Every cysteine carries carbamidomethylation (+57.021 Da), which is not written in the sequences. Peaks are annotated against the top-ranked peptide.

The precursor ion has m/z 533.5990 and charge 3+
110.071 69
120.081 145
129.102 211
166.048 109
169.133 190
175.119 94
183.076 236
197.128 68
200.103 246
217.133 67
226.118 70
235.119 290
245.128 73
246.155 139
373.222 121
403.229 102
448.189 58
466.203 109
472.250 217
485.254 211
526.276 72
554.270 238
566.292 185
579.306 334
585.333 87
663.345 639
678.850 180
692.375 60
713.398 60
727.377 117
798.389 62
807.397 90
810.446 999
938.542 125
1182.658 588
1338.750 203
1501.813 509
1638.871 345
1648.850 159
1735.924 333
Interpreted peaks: 175.119 [y1], 403.229 [y3], 566.292 [y4], 663.345 [y5], 466.203 [b4], 692.375 [b6], 807.397 [b7], 448.189 [b4-H2O], 110.071 [Imm-H]
Candidate: EHQALLDEPYLDR (prob. 0.99)
Calculated monoisotopic mass: 1597.7736 Da
Bond coverage: 7 of 12
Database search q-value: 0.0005
Measured neutral mass: 1597.775 Da
Residues the ladder does not order: E1-A4, L11-D12

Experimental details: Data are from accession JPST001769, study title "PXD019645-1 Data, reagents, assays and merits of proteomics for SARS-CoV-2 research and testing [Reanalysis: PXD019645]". Cleavage enzyme: trypsin. Instrument | Orbitrap Fusion Lumos.